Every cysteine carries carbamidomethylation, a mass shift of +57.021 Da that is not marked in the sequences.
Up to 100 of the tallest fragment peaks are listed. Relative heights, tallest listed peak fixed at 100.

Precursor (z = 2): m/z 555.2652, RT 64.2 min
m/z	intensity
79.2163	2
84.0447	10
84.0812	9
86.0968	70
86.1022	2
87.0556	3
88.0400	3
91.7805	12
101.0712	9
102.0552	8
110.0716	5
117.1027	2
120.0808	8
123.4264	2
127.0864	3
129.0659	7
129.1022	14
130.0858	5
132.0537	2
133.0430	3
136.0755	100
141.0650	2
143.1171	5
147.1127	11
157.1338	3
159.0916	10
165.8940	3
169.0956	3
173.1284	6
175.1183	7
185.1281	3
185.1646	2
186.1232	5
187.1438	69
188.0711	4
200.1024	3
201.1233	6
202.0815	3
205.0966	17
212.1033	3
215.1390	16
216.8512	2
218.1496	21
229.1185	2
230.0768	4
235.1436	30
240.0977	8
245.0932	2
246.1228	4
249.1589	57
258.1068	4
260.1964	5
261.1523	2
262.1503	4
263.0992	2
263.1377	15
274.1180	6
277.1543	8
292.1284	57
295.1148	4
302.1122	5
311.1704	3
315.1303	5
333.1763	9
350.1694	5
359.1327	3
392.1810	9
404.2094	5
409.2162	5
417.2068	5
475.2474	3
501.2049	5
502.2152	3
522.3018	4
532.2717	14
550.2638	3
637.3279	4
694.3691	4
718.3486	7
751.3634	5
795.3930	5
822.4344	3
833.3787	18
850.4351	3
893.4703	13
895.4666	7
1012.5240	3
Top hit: YLDWGAAN(deam)AK - 99%
Molecular formula: C51H72N12O16
Theoretical neutral mass: 1108.5189 Da
Precursor error: -2.8 ppm
Backbone bonds with an ion: 8 of 9
Species: Mus musculus
Measured neutral mass: 1108.516 Da
Labelled peaks:
84.0812: imm. K-17
86.0968: imm. L/I
88.0400: imm. D
101.0712: internal GA-28
129.0659: internal GA
129.1022: y1-18
130.0858: y1-17
136.0755: imm. Y
147.1127: y1
159.0916: imm. W
200.1024: internal GAA
201.1233: y2-17
218.1496: y2
229.1185: internal LD
249.1589: a2
258.1068: internal AAN(deam)
274.1180: internal DW-28
277.1543: b2
302.1122: internal DW
315.1303: internal GAAN(deam)
333.1763: y3
359.1327: internal DWG
392.1810: b3
404.2094: y4
475.2474: y5
532.2717: y6
718.3486: y7
833.3787: y8

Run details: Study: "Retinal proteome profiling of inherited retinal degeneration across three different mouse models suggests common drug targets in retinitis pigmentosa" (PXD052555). The biological material was derived from Mus musculus. The sample: material: retina; genotype: wild type; health: healthy; time: postnatal day 38; setting: dark rearing to postnatal day 28, then cyclic light rearing for 9 days; sex: male. Peptides were generated by digestion with trypsin. Fragmentation by HCD; spectra measured on Q Exactive.